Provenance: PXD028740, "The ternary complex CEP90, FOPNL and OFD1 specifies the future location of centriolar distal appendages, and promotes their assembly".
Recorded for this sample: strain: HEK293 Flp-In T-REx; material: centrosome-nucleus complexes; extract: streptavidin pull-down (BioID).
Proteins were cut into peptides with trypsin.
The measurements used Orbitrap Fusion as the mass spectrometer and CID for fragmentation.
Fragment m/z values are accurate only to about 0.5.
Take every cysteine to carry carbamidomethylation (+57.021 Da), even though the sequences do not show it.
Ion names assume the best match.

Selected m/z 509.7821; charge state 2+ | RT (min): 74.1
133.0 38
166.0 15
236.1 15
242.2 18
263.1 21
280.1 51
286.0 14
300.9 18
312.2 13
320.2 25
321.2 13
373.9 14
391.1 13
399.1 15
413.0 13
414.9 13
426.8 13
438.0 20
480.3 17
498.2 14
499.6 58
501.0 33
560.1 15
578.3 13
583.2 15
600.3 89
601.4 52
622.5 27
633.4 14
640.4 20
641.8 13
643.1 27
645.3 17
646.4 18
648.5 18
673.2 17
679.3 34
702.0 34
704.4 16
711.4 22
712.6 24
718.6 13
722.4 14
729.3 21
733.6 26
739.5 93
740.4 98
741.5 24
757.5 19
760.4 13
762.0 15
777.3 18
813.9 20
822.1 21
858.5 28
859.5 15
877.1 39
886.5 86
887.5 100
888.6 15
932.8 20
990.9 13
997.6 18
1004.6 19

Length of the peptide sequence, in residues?
Length: 9 residues.

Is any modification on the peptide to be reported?
The answer is no.

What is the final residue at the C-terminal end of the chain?
N (asparagine).

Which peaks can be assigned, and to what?
133.0 = y1 | 280.1 = y2 | 777.3 = y7 | 242.2 = b2 | 640.4 = b6 | 739.5 = b7 | 886.5 = b8 | 263.1 = y2-17 | 760.4 = y7-17 | 722.4 = b7-17 | 501.0 = parent-18^2+

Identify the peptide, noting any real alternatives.
KLPVDSVFN (highly likely, 95%)

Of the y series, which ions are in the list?
y1, y2 and y7.

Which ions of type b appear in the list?
b2, b6, b7 and b8.

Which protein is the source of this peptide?
RNA-binding protein 25 (RBM25, P49756), residues 688 to 696.